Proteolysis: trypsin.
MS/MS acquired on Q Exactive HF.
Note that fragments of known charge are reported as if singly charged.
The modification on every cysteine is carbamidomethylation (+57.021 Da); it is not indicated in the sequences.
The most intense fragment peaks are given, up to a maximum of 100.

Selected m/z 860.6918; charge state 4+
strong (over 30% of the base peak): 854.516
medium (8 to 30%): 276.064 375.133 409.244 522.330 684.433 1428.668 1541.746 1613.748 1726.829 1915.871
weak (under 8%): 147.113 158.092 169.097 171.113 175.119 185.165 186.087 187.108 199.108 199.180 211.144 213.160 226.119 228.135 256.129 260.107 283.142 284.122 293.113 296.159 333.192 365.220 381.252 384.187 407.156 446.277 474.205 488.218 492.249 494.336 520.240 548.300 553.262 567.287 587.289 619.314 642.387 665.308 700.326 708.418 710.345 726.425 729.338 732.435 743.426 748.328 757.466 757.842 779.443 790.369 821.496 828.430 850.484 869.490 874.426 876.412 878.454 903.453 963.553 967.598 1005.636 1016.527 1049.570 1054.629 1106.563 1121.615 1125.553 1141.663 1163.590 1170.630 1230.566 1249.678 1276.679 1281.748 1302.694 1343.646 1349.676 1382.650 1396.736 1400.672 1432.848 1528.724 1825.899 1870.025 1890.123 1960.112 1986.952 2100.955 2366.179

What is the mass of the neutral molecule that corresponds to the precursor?
In daltons, 3438.738, from (m/z − 1.00728) × 4.

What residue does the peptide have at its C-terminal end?
K (lysine).

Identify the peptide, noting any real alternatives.
NAPTPQEFKEGEDAVIVCDVVSSLPPTIIWK (prob. 0.99)

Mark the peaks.
147.113 y1 | 158.092 a2 | 186.087 b2 | 283.142 b3 | 296.159 internal PTP | 333.192 y2 | 375.133 internal VCD | 384.187 b4 | 409.244 internal LPPT | 446.277 y3 | 474.205 internal VCDV | 488.218 internal IVCD | 522.330 internal PPTII | 553.262 internal PTPQE | 700.326 internal PTPQEF | 757.466 y6 | 757.842 b14++ | 854.516 y7 | 967.598 y8 | 1054.629 y9 | 1141.663 y10 | 1613.748 b15 | 1726.829 b16 | 1825.899 b17 | 2100.955 b19